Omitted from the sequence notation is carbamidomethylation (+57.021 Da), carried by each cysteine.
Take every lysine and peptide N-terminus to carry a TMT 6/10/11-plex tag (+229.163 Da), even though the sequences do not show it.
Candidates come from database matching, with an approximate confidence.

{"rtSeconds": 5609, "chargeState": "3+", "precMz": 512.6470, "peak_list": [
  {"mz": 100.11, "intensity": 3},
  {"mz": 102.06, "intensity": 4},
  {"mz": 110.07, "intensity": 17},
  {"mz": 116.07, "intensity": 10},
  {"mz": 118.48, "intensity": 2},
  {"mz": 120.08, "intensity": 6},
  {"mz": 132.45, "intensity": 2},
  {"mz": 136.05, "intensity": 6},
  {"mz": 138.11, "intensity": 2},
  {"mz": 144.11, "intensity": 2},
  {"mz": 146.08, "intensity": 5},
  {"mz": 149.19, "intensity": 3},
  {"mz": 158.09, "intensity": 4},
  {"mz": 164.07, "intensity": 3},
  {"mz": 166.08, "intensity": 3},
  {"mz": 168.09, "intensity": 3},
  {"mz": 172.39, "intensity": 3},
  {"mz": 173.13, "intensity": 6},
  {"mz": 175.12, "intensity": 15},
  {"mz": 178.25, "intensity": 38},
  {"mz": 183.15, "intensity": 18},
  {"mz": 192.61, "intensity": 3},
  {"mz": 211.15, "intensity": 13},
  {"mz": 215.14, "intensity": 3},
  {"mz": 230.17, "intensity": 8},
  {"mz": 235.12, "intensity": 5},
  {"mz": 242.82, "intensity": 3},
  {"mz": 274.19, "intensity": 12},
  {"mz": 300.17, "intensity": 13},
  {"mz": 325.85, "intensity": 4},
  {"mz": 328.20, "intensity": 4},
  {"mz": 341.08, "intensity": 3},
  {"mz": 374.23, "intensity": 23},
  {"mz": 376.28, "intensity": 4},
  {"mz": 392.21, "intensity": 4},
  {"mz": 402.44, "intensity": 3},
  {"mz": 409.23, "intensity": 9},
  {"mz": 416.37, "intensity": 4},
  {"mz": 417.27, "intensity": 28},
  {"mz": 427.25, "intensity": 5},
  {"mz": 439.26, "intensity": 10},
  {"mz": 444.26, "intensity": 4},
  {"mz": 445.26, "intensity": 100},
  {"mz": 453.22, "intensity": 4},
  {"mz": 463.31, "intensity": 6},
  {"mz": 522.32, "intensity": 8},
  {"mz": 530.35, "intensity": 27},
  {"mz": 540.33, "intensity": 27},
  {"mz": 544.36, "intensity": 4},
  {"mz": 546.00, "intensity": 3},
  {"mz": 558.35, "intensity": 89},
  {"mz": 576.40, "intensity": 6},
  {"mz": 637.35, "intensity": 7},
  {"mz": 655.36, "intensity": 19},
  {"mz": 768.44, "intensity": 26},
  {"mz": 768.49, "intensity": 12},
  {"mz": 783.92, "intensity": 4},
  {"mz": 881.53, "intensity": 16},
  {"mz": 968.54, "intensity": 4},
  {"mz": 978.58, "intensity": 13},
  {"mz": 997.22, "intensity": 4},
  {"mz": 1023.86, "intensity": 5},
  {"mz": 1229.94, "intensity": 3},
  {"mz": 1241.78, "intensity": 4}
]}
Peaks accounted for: 110.07 imm H; 158.09 y_1-NH3; 175.12 y_1; 183.15 int IP-CO; 211.15 int IP; 230.17 tag ion; 274.19 y_2; 374.23 b_2; 409.23 y_3-H2O; 417.27 a_3; 427.25 y_3; 439.26 int PLID; 445.26 b_3; 522.32 y_4-H2O; 530.35 a_4; 540.33 y_4; 558.35 b_4; 637.35 y_5-H2O; 655.36 y_5; 768.44 y_6; 768.49 b_6; 881.53 y_7; 978.58 y_8
Proposed sequence: GSAIPLIDLH[Oxidation]VR 0.75 / another sequence or form 0.25
Measured neutral mass: 1534.919 Da

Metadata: The sample was taken from Desulfitobacterium hafniense DCB-2. Recorded for this sample: strain: DCB-2; material: cells; extract: OFF-Gel peptide fraction; fraction: 09. The protease used was trypsin. Mass spectrometer: Orbitrap Fusion Lumos. Fragmentation method: HCD.